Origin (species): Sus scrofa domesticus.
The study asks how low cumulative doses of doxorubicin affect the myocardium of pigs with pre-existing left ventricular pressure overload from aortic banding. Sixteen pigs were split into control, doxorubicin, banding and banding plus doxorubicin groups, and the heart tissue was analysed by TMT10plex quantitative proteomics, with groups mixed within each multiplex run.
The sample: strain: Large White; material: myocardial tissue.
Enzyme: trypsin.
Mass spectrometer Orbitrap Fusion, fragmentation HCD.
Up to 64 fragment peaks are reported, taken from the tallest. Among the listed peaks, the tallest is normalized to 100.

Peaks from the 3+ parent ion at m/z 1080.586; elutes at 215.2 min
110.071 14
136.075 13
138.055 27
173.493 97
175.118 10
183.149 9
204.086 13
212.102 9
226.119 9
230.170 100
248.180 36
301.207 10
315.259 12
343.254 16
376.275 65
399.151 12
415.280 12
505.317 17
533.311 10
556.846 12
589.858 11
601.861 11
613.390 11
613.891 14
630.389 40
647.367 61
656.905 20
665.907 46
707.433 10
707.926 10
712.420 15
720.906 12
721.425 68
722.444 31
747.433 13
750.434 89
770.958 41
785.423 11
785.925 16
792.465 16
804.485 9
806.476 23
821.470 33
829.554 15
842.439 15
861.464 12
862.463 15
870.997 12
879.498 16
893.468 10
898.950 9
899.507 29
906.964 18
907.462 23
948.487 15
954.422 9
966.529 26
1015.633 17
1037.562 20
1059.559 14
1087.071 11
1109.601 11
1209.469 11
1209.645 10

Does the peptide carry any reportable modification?
Yes; a TMT 6/10/11-plex tag on the N-terminus, a TMT 6/10/11-plex tag on K1 and a TMT 6/10/11-plex tag on K23.

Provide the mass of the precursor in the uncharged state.
It comes to 3238.736 Da, via (m/z − 1.00728) × 3.

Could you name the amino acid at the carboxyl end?
K, that is, lysine.

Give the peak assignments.
136.075 (Y immonium) | 212.102 (int. PGG) | 226.119 (int. APG) | 230.170 (tag ion) | 376.275 (y1) | 415.280 (b3(2+)) | 556.846 (b5(2+)) | 613.390 (b6(2+)) | 613.891 (b6(2+)+i) | 656.905 (b7(2+)) | 712.420 (b8-H2O(2+)) | 721.425 (b8(2+)) | 750.434 (y5) | 770.958 (b9(2+)) | 806.476 (b10(2+)) | 821.470 (y6) | 829.554 (b3) | 870.997 (b11(2+)) | 899.507 (b12(2+)) | 1015.633 (b4)

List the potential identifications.
[TMT6plex]-K[TMT6plex]LEWPLSEVAEGVYETEAPGGYK[TMT6plex]
Certainty: 99%
Could also be: none

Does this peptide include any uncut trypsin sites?
Count: 1. Location: after K1.

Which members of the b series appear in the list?
b3, b4, b5, b6, b7, b8, b9, b10, b11 and b12.

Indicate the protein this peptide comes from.
Glyoxalase domain-containing protein 4 (A0A480YQJ2), residues 123 to 145; the same sequence is also encoded elsewhere (other genes: 5).

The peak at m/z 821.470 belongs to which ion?
Ion y6 is the peak at m/z 821.470: the last 6 residues (APGGYK), charge 1+.